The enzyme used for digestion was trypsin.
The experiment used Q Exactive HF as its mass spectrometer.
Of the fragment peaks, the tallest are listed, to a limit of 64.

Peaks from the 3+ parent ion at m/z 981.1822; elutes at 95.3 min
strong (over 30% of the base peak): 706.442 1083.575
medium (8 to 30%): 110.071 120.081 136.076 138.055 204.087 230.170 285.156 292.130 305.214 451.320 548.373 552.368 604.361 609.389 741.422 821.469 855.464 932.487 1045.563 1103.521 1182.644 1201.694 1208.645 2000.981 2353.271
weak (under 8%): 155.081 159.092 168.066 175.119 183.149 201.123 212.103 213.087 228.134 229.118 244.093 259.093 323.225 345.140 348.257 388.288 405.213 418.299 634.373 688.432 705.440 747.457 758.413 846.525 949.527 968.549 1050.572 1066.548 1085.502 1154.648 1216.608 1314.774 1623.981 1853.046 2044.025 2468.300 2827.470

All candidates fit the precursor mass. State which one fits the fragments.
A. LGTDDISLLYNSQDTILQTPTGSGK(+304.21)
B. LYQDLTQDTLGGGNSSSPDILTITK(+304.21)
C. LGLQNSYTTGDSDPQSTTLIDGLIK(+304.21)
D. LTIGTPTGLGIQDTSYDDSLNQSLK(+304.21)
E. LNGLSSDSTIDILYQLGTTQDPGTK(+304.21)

Option E, LNGLSSDSTIDILYQLGTTQDPGTK(+304.21).

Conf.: 0.99
Explained peaks: 136.076 [imm(Y)], 228.134 [b2], 285.156 [b3], 305.214 [cleaved tag], 345.140 [TQD internal], 405.213 [LYQ internal], 451.320 [y1], 552.368 [y2], 609.389 [y3], 688.432 [y4-18], 706.442 [y4], 821.469 [y5], 949.527 [y6], 1050.572 [y7], 1085.502 [b11-18], 1103.521 [b11], 1208.645 [y9], 1216.608 [b12]